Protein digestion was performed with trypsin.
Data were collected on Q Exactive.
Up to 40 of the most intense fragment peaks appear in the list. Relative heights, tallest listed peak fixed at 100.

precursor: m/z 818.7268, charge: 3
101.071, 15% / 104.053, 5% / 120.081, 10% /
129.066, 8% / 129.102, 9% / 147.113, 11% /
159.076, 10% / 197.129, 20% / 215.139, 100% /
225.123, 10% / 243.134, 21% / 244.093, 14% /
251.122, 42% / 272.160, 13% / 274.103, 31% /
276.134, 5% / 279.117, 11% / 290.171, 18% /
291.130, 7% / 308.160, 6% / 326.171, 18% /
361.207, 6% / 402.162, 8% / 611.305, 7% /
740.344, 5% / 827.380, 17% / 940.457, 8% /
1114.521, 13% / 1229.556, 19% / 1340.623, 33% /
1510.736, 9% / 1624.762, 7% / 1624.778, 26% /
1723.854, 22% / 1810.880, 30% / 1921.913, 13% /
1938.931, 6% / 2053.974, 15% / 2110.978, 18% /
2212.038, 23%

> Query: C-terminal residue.
Lysine (K)

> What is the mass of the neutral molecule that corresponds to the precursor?
2453.159 Da = 3 × (m/z − 1.00728).

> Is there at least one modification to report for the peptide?
Yes. Reportable: methylation on E21.

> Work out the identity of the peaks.
y1 at 147.113, y2 at 290.171, y11 at 1340.623, y13 at 1510.736, y14 at 1624.778, y15 at 1723.854, y16 at 1810.880, y17 at 1938.931, y18 at 2053.974, y19 at 2110.978, y20 at 2212.038, b2 at 243.134, y1-H2O at 129.102, y2-H2O at 272.160, y17-NH3 at 1921.913, b2-H2O at 225.123, b3-H2O at 326.171, a2 at 215.139, internal-TG at 159.076, internal-DQ at 244.093, internal-TGD at 274.103, internal-TGDQ at 402.162, immonium Q at 101.071

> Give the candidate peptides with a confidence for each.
{"EITGDQSVNGITYVDRETGEE(+14.02)K": 0.90}

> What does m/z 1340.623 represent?
Identity of m/z 1340.623: y11 - the last 11 residues (TYVDRETGEEK), charge 1+.